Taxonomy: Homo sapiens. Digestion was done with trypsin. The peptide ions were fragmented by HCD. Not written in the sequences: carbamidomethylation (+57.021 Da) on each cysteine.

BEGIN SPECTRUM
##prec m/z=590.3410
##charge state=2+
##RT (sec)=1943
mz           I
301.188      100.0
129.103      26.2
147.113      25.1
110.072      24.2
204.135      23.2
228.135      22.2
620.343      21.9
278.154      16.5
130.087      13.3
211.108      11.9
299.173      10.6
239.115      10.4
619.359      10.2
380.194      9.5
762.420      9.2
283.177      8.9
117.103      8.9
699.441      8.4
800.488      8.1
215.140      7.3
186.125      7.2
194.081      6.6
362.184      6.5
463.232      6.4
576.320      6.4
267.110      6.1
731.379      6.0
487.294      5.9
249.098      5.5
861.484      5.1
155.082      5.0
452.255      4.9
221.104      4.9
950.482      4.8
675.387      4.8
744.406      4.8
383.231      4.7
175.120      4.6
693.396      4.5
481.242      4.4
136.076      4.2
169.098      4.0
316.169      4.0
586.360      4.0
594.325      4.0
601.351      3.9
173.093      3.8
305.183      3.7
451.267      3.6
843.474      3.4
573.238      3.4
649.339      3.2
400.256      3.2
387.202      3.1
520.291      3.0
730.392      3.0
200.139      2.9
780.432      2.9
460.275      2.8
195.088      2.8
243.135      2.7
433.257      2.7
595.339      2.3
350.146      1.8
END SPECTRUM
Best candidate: LQ[Deamidated]HTLVSVPGK
Estimated probability: 99%
Modified residues: deamidation on Q2 | Chemical formula: C53H90N14O16 | Mass error: +1.3 ppm | Intensity explained: 65% | Protein: Kelch repeat and BTB domain-containing protein 4 (KBTBD4, Q9NVX7) | Residues: 335-345 | Organism: Homo sapiens | Residues the ladder does not order: L1-Q2
Fragment matches: y(1) at 147.113, y(2) at 204.135, y(3) at 301.188, y(4) at 400.256, y(5) at 487.294, y(6) at 586.360, y(7) at 699.441, y(8) at 800.488, b(2) at 243.135, b(3) at 380.194, b(4) at 481.242, b(5) at 594.325, b(6) at 693.396, b(7) at 780.432, y(1)-H2O at 129.103, y(1)-NH3 at 130.087, y(2)-H2O at 186.125, y(3)-H2O at 283.177, y(4)-NH3 at 383.231, y(9)-H2O^2 at 460.275, b(3)-H2O at 362.184, b(4)-H2O at 463.232, b(5)-H2O at 576.320, b(6)-H2O at 675.387, b(7)-H2O at 762.420, b(8)-H2O at 861.484, a(2) at 215.140, internal PG at 155.082, internal HT-H2O at 221.104, internal HT at 239.115, internal Q[Deamidated]H at 267.110, internal HTLV at 451.267, H immonium at 110.072